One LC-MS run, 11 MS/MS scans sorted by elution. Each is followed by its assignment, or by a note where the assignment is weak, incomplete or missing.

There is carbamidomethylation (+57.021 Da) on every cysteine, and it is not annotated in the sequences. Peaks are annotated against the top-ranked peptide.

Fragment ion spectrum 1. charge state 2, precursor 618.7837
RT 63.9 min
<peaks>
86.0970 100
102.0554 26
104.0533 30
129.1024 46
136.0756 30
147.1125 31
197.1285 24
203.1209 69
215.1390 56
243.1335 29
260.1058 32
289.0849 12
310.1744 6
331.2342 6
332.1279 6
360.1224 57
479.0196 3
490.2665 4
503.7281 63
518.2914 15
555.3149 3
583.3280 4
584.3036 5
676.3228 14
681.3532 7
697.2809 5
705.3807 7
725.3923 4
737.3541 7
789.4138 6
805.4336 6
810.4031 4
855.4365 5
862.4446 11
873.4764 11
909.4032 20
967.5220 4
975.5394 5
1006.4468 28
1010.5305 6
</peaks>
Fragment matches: 147.1125 [y_1+ +K] | 310.1744 [y_2+ +Y] | 737.3541 [y_5+ +TYY] | 909.4032 [y_7+ +GD] | 1006.4468 [y_8+ +P] | 503.7281 [y_8++] | 129.1024 [y_1-H2O+] | 203.1209 [a_2+] | 697.2809 [internal PGDTYY] | 104.0533 [imm(M)] | 136.0756 [imm(Y)]
Assignment: MVPGDTYYYK
Confidence: 90%
Backbone bonds with an ion: 5 of 9 | Measured neutral mass: 1235.553 Da

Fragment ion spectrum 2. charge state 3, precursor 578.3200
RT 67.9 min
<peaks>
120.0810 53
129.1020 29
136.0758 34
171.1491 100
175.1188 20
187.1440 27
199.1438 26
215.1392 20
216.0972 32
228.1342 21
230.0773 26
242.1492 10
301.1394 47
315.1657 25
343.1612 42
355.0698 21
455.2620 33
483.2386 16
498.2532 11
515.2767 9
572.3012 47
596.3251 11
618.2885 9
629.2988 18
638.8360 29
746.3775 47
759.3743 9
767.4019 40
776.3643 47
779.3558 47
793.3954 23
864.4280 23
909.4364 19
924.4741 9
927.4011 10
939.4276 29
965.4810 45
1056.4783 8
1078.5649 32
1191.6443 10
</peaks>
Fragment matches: none
Assignment: unidentified
Measured neutral mass: 1731.938 Da

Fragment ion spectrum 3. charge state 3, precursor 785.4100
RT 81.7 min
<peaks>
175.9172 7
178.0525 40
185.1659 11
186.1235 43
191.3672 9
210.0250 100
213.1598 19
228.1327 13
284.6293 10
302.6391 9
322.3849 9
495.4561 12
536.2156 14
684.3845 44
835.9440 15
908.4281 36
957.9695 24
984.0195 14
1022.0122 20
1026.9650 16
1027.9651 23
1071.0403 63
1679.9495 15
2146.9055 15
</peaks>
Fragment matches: 908.4281 [y_18++] | 957.9695 [y_19++ +V] | 1022.0122 [y_20++ +Q] | 213.1598 [b_2+ +VL] | 185.1659 [a_2+]
Assignment: VLVQVNTSGEDNKGGIEIGEAPK
Confidence: 60%
Measured neutral mass: 2353.208 Da

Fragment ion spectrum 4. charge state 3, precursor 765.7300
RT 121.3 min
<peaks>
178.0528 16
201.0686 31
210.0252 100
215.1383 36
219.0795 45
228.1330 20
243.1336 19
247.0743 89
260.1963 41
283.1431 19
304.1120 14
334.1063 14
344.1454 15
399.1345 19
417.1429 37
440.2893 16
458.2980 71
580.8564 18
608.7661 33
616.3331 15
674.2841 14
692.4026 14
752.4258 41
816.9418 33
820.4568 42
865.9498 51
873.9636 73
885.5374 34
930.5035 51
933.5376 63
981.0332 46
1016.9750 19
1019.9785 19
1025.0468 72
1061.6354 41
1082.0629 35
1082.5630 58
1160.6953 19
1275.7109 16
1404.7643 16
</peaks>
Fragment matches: none
Assignment: unassigned
Measured neutral mass: 2294.168 Da

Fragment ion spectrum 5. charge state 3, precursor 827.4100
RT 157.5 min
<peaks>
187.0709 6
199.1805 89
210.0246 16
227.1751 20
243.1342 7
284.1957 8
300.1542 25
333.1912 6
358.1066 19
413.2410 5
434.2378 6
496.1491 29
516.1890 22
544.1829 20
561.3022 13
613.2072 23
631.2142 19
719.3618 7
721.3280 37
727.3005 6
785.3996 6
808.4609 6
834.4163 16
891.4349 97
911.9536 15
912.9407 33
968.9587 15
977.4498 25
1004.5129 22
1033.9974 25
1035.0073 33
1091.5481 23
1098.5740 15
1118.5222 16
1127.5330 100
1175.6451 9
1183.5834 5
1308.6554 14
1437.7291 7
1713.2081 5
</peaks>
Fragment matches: none
Assignment: none found
Measured neutral mass: 2479.208 Da
Some peaks fit a peptide that may have been co-isolated: CVDWSIGLCTGGAQK (2+, m/z 826.38): 561.3022 [y_6+] | 721.3280 [y_7+] | 834.4163 [y_8+] | 891.4349 [y_9+] | 1004.5129 [y_10+] | 1091.5481 [y_11+]

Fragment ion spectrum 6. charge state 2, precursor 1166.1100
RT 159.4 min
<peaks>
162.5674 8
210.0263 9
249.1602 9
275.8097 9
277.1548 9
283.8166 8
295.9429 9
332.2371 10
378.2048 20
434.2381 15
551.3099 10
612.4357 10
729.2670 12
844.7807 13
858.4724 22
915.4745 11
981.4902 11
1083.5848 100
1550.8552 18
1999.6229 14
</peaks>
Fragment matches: none
Assignment: no reliable match
Measured neutral mass: 2330.205 Da

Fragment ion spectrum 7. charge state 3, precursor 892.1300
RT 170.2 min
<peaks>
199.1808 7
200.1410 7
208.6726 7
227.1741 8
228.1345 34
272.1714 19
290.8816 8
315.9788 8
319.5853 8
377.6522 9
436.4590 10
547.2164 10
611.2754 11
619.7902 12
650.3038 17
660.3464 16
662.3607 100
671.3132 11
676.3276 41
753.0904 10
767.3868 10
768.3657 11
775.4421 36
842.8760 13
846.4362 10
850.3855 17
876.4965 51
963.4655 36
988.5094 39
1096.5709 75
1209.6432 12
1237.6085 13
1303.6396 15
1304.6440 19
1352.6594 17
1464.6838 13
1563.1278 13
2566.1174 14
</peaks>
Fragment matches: none
Assignment: unidentified
Measured neutral mass: 2673.368 Da

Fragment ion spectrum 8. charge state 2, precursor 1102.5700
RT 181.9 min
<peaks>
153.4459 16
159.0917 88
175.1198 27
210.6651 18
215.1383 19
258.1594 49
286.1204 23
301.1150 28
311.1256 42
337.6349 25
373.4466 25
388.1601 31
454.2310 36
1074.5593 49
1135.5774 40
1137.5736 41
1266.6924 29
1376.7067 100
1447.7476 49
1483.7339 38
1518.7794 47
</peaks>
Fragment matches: none
Assignment: no confident match
Measured neutral mass: 2203.125 Da

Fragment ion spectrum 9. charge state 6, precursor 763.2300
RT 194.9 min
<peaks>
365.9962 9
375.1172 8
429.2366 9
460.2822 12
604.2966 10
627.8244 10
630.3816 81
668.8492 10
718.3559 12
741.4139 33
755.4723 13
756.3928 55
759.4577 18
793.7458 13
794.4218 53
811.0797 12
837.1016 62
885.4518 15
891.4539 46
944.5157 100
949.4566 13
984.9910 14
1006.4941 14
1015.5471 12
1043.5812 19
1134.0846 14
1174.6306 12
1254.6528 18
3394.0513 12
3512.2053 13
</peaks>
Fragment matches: none
Assignment: no confident match
Measured neutral mass: 4573.336 Da

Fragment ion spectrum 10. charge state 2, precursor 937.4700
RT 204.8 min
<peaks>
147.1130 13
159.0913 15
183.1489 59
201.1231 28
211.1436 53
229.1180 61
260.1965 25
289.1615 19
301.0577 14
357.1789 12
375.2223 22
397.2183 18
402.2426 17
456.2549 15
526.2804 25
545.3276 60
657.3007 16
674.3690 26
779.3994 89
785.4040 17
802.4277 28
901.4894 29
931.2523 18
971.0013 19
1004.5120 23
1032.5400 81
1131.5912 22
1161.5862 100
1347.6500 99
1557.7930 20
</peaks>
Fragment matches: none
Assignment: no reliable match
Measured neutral mass: 1872.925 Da

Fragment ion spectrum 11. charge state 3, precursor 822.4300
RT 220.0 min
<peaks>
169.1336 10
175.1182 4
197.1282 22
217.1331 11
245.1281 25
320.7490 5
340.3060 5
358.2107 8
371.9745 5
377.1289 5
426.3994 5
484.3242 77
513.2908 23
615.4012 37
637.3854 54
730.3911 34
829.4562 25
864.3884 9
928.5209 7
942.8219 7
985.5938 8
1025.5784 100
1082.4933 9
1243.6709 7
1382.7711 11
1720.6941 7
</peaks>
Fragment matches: none
Assignment: none found
Measured neutral mass: 2464.268 Da

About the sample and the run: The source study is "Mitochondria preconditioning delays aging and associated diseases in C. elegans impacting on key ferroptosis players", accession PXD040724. Sample species: Caenorhabditis elegans. The study asks whether mild iron depletion, through frataxin silencing or the iron chelator bipyridine, protects C. elegans against hypoxia-, age- and proteotoxicity-induced neuromuscular decline, possibly by counteracting ferroptosis. Proteomics of worm lysates was used to examine the mechanism. About 4000 worms per sample lysed with a TissueLyser II, in-solution tryptic digestion, micro-SPE clean-up, LC-MS/MS on a Q Exactive. The sample: material: whole worms; extract: tryptic digest of worm lysate. Proteolysis: trypsin. Instrument | Q Exactive.